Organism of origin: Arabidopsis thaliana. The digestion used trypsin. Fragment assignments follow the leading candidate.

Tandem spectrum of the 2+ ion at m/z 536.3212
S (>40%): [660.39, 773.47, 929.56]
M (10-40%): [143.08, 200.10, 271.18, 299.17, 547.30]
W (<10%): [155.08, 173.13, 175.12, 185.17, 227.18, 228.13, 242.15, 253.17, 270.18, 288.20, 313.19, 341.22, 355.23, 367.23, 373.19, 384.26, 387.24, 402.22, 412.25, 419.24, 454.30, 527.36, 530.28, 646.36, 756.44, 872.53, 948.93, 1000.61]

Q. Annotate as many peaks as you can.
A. b2 = 143.08 | y1 = 175.12 | b3 = 200.10 | internal-IL = 227.18 | internal-AGV = 228.13 | internal-LQ = 242.15 | internal-GVI = 270.18 | y2-NH3 = 271.18 | y2 = 288.20 | b4 = 299.17 | internal-AGVI = 341.22 | internal-ILQ = 355.23 | internal-LQM = 373.19 | a5 = 384.26 | y6 2+ = 387.24 | y3-NH3 = 402.22 | b5 = 412.25 | y3 = 419.24 | internal-VILQ = 454.30 | y4-NH3 = 530.28 | y4 = 547.30 | y5 = 660.39 | y6-NH3 = 756.44 | y6 = 773.47 | y7 = 872.53 | y8 = 929.56

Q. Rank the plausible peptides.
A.
  AAGVILQMIR (0.99)